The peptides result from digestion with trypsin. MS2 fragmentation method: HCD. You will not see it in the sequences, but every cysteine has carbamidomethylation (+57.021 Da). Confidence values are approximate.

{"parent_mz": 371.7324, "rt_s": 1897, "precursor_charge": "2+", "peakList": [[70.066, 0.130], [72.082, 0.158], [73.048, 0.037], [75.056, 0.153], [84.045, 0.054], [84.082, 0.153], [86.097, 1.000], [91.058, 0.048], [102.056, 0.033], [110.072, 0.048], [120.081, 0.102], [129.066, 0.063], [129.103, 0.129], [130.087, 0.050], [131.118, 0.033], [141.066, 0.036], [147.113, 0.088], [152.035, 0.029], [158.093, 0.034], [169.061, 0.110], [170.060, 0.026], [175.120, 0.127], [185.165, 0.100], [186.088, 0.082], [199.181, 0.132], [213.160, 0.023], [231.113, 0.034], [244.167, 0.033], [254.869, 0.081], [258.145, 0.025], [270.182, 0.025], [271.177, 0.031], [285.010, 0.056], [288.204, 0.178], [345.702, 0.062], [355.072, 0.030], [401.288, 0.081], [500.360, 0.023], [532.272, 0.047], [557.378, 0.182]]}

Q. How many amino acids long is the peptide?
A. Peptide length = 7 residues.

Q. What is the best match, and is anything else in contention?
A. GQGVLIR (near certain, 99%)

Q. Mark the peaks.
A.
* 72.082 = immonium V
* 84.045 = immonium Q-17
* 86.097 = immonium L/I
* 158.093 = a2
* 169.061 = b2-17
* 175.120 = y1
* 185.165 = int. VL-28
* 186.088 = b2
* 213.160 = int. VL
* 270.182 = int. GVL
* 271.177 = y2-17
* 288.204 = y2
* 401.288 = y3
* 500.360 = y4
* 557.378 = y5